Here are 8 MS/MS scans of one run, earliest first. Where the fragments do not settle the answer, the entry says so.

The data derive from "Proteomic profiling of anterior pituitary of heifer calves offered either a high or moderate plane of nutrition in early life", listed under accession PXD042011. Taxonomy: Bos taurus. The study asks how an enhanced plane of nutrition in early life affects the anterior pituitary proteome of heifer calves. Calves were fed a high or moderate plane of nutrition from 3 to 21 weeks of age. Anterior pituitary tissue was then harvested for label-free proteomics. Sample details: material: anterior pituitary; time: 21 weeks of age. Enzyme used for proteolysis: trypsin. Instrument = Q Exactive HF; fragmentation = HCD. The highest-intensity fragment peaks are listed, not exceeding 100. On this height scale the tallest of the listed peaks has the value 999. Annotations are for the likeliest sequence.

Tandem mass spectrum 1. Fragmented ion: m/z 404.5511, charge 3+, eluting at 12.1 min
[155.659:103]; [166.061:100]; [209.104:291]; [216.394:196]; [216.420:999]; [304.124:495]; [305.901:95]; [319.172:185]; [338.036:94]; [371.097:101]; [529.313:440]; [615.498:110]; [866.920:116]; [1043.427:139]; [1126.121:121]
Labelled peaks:
y5	529.313
b2	209.104
y3	319.172
Top candidate: AHVTHHPISGR, 0.90

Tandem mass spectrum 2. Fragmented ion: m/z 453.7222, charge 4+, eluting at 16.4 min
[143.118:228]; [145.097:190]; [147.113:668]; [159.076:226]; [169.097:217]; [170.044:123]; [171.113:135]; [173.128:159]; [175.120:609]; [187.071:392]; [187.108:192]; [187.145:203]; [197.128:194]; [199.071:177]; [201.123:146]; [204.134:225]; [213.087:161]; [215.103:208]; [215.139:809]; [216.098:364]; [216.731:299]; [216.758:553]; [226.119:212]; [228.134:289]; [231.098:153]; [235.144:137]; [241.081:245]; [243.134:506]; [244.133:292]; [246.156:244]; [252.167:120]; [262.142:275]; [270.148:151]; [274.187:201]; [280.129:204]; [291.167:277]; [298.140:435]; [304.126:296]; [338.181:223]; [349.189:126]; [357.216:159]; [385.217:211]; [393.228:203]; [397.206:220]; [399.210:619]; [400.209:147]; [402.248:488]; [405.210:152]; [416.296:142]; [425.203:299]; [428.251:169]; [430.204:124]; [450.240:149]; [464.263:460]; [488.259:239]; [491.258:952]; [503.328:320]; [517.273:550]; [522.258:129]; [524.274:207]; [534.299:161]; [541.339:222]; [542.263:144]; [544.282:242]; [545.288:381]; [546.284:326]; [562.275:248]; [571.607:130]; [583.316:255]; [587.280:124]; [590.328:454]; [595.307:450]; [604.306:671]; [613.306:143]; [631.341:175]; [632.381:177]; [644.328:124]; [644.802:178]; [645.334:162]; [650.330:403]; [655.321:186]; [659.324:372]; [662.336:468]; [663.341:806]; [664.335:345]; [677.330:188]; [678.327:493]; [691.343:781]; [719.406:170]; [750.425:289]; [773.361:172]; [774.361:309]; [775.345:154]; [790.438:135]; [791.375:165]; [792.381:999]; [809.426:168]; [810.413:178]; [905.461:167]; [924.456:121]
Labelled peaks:
y1	147.113
y5	595.307
y3	425.203
y2-18	244.133
y2	262.142
b7^2	397.206
b2	215.103
y4	524.274
a2	187.108
b12^2	644.802
y15^3	571.607
b12^3	430.204
Top candidate: VDLRDHGESAHAVYDK, 0.90

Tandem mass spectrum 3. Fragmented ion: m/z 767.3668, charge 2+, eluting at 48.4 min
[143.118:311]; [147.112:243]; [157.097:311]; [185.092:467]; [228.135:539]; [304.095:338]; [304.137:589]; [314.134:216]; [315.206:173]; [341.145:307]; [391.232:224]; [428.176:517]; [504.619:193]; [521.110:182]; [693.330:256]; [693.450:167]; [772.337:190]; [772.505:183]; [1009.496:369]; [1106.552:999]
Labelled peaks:
y10	1106.552
b4	428.176
b2	185.092
y9	1009.496
a2	157.097
internal PEN	341.145
y1	147.112
y3	391.232
b3	314.134
Top candidate: SPENPPVSGYDIMK, 0.90

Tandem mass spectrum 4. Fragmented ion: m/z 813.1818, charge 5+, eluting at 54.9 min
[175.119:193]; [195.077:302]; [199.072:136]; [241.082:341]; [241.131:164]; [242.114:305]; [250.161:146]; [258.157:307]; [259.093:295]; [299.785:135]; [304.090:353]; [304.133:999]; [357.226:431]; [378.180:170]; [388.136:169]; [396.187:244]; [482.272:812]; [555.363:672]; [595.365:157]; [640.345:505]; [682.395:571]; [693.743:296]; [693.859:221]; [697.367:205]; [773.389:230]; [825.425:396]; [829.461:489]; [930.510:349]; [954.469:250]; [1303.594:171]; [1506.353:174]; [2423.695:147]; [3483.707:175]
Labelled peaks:
y5	555.363
b6	640.345
b3	357.226
b8	825.425
b2	258.157
b9	954.469
b7	697.367
y1	175.119
internal EEE	388.136
b2-17	241.131
Top candidate: TRVPGEGQEDEEEEEEEATVEAPKPDHFVQDPAVLR, 0.60

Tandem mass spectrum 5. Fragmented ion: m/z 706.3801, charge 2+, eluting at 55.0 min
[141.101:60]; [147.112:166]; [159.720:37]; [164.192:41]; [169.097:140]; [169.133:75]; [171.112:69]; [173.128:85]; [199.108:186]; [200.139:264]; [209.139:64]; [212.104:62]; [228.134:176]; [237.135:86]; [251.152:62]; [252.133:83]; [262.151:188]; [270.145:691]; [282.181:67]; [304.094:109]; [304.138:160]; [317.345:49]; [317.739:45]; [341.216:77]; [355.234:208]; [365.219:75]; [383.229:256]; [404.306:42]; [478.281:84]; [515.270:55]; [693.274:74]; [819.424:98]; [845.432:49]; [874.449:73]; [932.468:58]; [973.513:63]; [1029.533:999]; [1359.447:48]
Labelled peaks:
y10	1029.533
b3	270.145
internal NL-28	200.139
b4	383.229
a4	355.234
y2	262.151
b2	199.108
internal NL	228.134
internal PA	169.097
b3-18	252.133
b4-18	365.219
a2	171.112
internal PAL	282.181
internal PA-28	141.101
y10^2	515.270
Top candidate: TPALPSAVNLADSR, 0.90

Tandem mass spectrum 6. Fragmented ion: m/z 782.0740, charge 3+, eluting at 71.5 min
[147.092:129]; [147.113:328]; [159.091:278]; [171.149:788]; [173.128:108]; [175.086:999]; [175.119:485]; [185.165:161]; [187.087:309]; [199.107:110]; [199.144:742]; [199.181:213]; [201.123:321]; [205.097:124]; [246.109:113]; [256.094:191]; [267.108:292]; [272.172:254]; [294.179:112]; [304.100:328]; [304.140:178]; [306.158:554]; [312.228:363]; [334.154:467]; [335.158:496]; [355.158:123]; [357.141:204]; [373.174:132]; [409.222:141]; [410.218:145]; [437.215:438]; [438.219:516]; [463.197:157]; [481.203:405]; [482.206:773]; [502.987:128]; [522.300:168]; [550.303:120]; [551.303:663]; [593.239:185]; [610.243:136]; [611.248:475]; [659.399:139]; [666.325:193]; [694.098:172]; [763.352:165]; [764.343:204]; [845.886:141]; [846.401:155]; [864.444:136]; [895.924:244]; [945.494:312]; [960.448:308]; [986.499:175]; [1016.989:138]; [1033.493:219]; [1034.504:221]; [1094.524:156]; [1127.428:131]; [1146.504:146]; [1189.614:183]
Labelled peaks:
a2	171.149
b2	199.144
b3	312.228
y1	147.113
y17^2	960.448
y16^2	895.924
y11^2	666.325
y18^2	1016.989
Top candidate: VVLIESLGAMETDSRPELQEK, 0.90

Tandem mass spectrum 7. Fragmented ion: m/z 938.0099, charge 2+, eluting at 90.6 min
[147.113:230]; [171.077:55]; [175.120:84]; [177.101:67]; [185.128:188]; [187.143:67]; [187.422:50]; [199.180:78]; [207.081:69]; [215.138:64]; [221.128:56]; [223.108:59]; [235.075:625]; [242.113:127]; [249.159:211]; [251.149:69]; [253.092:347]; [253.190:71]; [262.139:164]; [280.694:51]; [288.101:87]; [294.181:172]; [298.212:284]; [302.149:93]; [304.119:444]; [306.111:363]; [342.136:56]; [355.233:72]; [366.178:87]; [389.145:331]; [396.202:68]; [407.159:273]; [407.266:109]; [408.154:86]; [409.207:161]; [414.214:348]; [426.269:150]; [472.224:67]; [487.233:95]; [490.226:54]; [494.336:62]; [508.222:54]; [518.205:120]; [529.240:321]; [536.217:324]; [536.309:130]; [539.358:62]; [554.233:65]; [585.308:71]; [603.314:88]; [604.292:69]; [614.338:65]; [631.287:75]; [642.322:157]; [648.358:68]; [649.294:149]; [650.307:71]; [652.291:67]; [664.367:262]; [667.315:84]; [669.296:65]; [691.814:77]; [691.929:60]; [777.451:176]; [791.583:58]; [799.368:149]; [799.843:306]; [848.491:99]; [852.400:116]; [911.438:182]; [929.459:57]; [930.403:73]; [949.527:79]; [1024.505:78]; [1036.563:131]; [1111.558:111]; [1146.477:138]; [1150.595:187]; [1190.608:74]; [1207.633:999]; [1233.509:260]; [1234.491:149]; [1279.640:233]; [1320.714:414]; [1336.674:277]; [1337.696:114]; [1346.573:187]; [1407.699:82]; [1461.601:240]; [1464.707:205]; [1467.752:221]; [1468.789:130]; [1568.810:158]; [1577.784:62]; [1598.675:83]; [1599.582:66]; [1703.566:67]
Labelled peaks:
b3	298.212
y13	1336.674
y6	664.367
y12	1279.640
y15	1464.707
b2	185.128
y8	911.438
y10	1111.558
y1	175.120
y14	1407.699
y9	1024.505
b6	539.358
y16	1577.784
Top candidate: IALLGAGPASISC[+57.0215]ASFLAR, 0.90

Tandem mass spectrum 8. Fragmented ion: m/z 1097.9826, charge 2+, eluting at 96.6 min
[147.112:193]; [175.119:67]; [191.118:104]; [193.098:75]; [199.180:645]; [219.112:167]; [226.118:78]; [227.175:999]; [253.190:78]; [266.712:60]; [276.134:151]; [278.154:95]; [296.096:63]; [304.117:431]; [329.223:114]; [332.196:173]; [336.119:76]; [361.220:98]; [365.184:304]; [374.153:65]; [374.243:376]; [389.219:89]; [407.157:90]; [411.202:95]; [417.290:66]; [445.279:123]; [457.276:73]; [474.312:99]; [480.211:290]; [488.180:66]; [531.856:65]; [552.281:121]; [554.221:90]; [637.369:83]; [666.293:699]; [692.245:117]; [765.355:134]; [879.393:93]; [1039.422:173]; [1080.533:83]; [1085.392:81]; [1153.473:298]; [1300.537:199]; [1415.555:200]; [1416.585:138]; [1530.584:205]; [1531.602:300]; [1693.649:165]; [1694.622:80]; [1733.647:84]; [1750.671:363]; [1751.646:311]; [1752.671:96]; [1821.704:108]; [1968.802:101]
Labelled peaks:
b2	227.175
y5	666.293
a2	199.180
b3	374.243
y14	1750.671
y3	365.184
y9	1153.473
y4	480.211
y12	1530.584
y11	1415.555
y10	1300.537
y1	147.112
y8	1039.422
internal LFA	332.196
internal FA	219.112
y13	1693.649
internal FAG	276.134
y6	765.355
b4	445.279
y15	1821.704
internal FA-28	191.118
y16	1968.802
y2	278.154
y7	879.393
internal AGYD	407.157
internal LFAG	389.219
y14-17	1733.647
internal GYD	336.119
Top candidate: LLFAGYDDFNC[+57.0215]NVWDSMK, 0.99